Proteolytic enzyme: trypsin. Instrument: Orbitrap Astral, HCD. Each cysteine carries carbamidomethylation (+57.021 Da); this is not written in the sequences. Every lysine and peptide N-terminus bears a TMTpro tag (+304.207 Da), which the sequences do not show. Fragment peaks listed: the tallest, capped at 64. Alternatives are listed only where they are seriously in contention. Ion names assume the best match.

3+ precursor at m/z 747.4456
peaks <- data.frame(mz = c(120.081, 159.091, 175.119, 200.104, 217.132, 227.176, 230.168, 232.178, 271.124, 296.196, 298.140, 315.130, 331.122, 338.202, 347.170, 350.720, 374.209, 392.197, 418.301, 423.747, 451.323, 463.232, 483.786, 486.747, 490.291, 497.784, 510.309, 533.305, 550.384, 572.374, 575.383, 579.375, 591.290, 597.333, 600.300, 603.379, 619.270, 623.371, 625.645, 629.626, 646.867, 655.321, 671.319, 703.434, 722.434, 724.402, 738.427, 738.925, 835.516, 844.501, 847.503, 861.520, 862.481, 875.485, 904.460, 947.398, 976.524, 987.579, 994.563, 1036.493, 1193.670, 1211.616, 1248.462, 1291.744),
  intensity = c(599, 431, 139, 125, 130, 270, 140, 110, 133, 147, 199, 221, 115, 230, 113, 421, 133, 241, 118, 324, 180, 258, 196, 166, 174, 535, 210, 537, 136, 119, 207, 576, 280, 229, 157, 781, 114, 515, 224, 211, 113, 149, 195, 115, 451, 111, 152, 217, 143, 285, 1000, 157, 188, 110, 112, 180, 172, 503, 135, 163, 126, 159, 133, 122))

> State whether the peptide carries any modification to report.
No modification to report.

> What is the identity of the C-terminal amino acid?
The residue is lysine (K).

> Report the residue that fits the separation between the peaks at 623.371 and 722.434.
The separation is 99.063, consistent with valine (V) at residue mass 99.068.

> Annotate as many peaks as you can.
847.503  b5
603.379  b3
120.081  Imm-F
579.375  y8-H2O^2+
623.371  y3
722.434  y4
591.290  int(PFFAQ)
463.232  int(PFFA)
392.197  int(PFF)
575.383  a3
451.323  y1
490.291  b2
835.516  y5
994.563  b6
1193.670  b8
347.170  int(FAQ)

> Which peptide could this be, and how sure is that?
{"QGIPFFAQVLLVDGK": "confident, 99%"}

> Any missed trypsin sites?
There are none.

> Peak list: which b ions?
b2, b3, b5, b6 and b8.